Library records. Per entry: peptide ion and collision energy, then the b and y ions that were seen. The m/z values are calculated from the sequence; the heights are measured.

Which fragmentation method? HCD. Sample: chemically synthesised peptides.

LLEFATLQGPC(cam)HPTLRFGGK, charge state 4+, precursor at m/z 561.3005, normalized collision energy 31
131.081  1 y3^2; 147.113  8 y1; 204.134  3 y2; 227.175  46 b2; 261.156  6 y3;
339.208  2 y6^2; 356.218  16 b3; 408.224  3 y4; 423.889  3 y11^3; 438.259  7 y8^2;
442.896  7 y12^3; 485.582  2 y13^3; 503.286  2 b4; 506.788  5 y9^2; 523.277  7 y14^3;
556.959  5 y15^3; 635.330  21 y11^2; 663.840  100 y12^2; 675.371  5 b6; 680.356  3 b18^3;
699.363  3 b19^3; 710.370  5 y19^3; 727.870  39 y13^2; 784.412  36 y14^2; 834.936  32 y15^2;
870.454  24 y16^2; 875.510  22 y8; 943.988  9 y17^2; 1008.510  3 y18^2; 1012.569  4 y9;
1326.674  3 y12

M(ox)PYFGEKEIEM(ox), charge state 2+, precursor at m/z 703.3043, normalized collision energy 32
166.053  100 y1; 245.095  53 b2; 295.096  34 y2; 408.159  59 b3; 426.194  8 y7^2;
435.197  1 b7^2; 499.718  5 b8^2; 499.729  5 y8^2; 537.222  9 y4; 555.227  20 b4;
620.781  7 b10^2; 629.787  13 y10^2; 665.317  22 y5; 741.291  11 b6; 794.360  11 y6;
851.382  99 y7; 869.386  5 b7; 998.429  90 b8; 998.450  90 y8; 1111.513  12 b9;
1161.513  29 y9; 1240.555  9 b10; 1258.566  11 y10

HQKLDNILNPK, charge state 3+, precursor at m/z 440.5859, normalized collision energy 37
147.113  18 y1; 244.166  100 y2; 254.156  3 b4^2; 266.125  31 b2; 311.669  9 b5^2;
358.208  21 y3; 368.690  4 b6^2; 394.220  9 b3; 425.233  6 b7^2; 471.293  22 y4;
481.775  1 b8^2; 507.304  6 b4; 584.377  7 y5; 622.331  15 b5; 698.420  4 y6;
736.374  9 b6; 813.446  3 y7; 849.458  4 b7; 926.531  1 y8; 962.542  1 b8